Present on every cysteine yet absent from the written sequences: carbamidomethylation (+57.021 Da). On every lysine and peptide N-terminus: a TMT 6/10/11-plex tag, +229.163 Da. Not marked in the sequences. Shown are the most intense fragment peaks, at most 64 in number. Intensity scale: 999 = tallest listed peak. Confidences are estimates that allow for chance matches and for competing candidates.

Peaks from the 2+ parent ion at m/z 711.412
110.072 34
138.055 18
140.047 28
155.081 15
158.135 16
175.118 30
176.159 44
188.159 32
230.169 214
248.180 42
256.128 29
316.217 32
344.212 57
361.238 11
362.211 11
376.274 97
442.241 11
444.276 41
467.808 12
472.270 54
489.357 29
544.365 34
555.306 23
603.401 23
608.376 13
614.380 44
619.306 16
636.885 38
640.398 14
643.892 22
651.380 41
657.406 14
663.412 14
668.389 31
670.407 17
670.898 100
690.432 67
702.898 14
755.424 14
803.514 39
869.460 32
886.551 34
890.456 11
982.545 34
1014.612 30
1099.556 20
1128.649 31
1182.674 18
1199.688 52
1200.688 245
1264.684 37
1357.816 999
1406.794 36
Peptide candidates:
1. NQM(+15.99)ISNLK (prob. 99%)
Molecular formula: C55[13C]8H110N14[15N]2O18S
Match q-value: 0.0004
Source protein: Uncharacterized protein (NEMVEDRAFT_v1g233881, A7RFJ9)
Position in protein: 54-61
Protein's organism: Nematostella vectensis
Precursor neutral mass: 1420.809 Da
Residues the ladder does not order: none
Fragment ions: 230.169 tag ion | 376.274 y1 | 690.432 y4 | 344.212 b1 | 472.270 b2 | 444.276 a2 | 803.514 y5 | 982.545 b7-CH4SO | 886.551 y6-CH4SO | 869.460 b6-CH4SO | 316.217 a1 | 668.389 b4-CH4SO | 1014.612 y7-CH4SO | 489.357 y2 | 603.401 y3 | 555.306 b3-CH4SO | 619.306 b3 | 702.898 parent-NH3²⁺ | 755.424 b5-CH4SO

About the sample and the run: Derived from Nematostella vectensis. Digested with trypsin. The experiment used Q Exactive as its mass spectrometer.